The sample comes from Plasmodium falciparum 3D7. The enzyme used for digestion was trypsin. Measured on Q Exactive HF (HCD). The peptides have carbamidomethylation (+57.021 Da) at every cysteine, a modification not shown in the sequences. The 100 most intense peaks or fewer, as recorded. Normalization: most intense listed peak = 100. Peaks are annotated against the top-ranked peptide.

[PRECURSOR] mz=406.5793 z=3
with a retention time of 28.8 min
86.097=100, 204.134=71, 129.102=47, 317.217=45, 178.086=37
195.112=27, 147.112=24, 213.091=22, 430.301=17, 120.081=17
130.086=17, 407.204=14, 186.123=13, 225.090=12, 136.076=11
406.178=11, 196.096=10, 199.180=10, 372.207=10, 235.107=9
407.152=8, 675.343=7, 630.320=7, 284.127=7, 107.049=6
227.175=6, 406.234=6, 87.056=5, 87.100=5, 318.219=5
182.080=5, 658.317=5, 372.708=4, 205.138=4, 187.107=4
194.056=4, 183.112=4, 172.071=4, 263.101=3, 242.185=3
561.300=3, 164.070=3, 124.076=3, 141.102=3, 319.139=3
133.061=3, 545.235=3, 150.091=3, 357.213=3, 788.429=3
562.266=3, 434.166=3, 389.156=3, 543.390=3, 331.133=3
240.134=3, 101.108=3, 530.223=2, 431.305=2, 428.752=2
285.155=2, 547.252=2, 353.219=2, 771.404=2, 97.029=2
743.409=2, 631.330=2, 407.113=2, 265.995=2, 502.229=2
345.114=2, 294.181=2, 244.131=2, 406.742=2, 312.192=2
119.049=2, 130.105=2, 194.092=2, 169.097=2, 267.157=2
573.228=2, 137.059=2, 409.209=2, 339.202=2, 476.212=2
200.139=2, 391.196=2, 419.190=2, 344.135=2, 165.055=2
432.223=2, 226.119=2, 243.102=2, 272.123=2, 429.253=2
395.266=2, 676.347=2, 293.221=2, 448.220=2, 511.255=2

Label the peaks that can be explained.
147.112 y1 +K | 204.134 y2 +G | 317.217 y3 +L | 430.301 y4 +L | 543.390 y5 +L | 242.185 b2 +LK | 357.213 b3 +D | 561.300 b5 +FG | 675.343 b6 +N | 788.429 b7 +L | 129.102 y1-H2O | 130.086 y1-NH3 | 186.123 y2-H2O | 187.107 y2-NH3 | 339.202 b3-H2O | 244.131 b4-NH3²⁺ | 658.317 b6-NH3 | 771.404 b7-NH3 | 172.071 internal GN | 199.180 internal LL-CO | 227.175 internal LL | 235.107 internal DF-CO | 263.101 internal DF | 285.155 internal GNL | 319.139 internal FGN | 391.196 internal KDF | 432.223 internal FGNL | 434.166 internal DFGN | 448.220 internal KDFG | 86.097 Imm-L/I | 87.056 Imm-N | 101.108 Imm-K | 120.081 Imm-F | 87.100 Imm-L/I 13C | 130.105 y1-H2O 13C | 205.138 y2 13C | 318.219 y3 13C | 431.305 y4 13C | 676.347 b6 13C

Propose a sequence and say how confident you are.
LKDFGNLLLGK
Estimated confidence: almost certain

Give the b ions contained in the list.
b2, b3, b5, b6 and b7.

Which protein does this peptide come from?
Tetratricopeptide repeat protein, putative (PF3D7_1241900, Q8I510), residues 638 to 648.

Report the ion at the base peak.
Peak at m/z 86.097, assigned Imm-L/I: the immonium ion of leucine or isoleucine.

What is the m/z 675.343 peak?
The signal at m/z 675.343 is annotated b6: the first 6 residues (LKDFGN), charge 1+.